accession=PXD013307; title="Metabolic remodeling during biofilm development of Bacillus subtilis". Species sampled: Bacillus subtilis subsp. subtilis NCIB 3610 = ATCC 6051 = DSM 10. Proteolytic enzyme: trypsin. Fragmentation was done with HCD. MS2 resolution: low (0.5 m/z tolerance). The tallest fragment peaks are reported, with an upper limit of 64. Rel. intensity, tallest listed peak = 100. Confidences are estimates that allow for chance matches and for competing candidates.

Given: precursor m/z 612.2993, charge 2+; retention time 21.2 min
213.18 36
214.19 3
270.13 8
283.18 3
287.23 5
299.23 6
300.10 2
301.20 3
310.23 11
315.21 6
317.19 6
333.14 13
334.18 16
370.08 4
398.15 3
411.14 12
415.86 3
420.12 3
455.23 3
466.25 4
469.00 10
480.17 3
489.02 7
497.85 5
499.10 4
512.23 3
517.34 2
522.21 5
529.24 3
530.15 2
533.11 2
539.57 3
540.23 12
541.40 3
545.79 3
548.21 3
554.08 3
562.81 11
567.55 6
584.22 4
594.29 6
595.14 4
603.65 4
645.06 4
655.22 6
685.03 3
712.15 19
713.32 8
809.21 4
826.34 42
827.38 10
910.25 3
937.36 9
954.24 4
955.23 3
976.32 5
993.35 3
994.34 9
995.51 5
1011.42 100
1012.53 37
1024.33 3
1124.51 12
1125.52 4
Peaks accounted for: 310.23 is y2, 411.14 is y3, 540.23 is y4, 655.22 is y5, 712.15 is y6, 826.34 is y7, 1011.42 is y9, 1124.51 is y10, 562.81 is y10 2+, 213.18 is b2, 270.13 is b3, 398.15 is b4, 512.23 is b5, 522.21 is y4-H2O, 809.21 is y7-NH3, 937.36 is y8-NH3, 993.35 is y9-H2O, 994.34 is y9-NH3, 541.40 is y4 isotope, 713.32 is y6 isotope, 827.38 is y7 isotope, 995.51 is y9-NH3 isotope, 1012.53 is y9 isotope, 1125.52 is y10 isotope
Best candidate: VLGQNGDETYK, confident
Modified residues: none
Elemental formula: C52H82N14O20
Theoretical neutral mass: 1222.5830 Da
Precursor mass error: +0.9 ppm
Intensity explained: 67%
Backbone bonds with an ion: 9 of 10
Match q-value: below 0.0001
Protein's organism: Bacillus subtilis
Measured neutral mass: 1222.584 Da